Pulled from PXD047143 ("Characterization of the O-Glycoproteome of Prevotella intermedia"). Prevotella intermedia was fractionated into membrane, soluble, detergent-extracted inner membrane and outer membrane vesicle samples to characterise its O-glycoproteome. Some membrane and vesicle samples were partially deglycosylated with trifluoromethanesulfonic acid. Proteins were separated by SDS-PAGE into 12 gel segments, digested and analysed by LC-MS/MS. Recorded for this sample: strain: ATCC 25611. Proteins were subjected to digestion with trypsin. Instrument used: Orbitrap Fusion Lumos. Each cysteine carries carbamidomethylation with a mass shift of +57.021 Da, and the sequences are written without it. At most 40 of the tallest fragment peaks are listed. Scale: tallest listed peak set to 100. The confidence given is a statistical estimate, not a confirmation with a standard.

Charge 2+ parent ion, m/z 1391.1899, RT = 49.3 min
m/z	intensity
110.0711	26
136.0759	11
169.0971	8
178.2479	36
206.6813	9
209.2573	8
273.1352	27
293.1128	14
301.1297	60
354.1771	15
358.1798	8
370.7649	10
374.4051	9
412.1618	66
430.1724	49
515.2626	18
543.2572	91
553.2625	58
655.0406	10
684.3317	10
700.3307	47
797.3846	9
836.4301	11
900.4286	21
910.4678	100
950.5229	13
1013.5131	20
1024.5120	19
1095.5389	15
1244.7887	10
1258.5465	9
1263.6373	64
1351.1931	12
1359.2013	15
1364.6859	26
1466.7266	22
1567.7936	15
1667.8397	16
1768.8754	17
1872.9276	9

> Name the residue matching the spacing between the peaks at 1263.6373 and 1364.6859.
The residue mass of threonine (T) is 101.0477, which matches the gap of 101.0486.

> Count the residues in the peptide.
Its length is 25 residues.

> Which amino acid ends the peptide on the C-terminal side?
Lysine, i.e. K.

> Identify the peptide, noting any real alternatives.
HYELPM[Oxidation]LLTTTTTPAANPLFGGYEK (confidence 99%)

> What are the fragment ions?
553.26 is y5+ | 700.33 is y6+ | 910.47 is y8+ | 1024.51 is y9+ | 1095.54 is y10+ | 1263.64 is y12+ | 1364.69 is y13+ | 1667.84 is y16+ | 1768.88 is y17+ | 301.13 is b2+ | 430.17 is b3+ | 543.26 is b4+ | 900.43 is b7+ | 1013.51 is b8+ | 412.16 is b3-H2O+ | 836.43 is b7-CH4SO+ | 273.14 is a2+ | 515.26 is a4+ | 1359.20 is p-CH4SO++ | 169.10 is internal-PA | 293.11 is internal-YE | 354.18 is internal-PAAN | 358.18 is internal-LPM[Oxidation] | 110.07 is imm. H | 136.08 is imm. Y

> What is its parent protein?
Porin (CUB97_01015, A0A2M8M6Z0), residues 469 to 493 (not unique: other genes encoding it, 1).

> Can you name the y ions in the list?
y5, y6, y8, y9, y10, y12, y13, y16 and y17.

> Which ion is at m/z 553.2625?
It is y5+ at m/z 553.2625: the last 5 residues (GGYEK), charge 1+.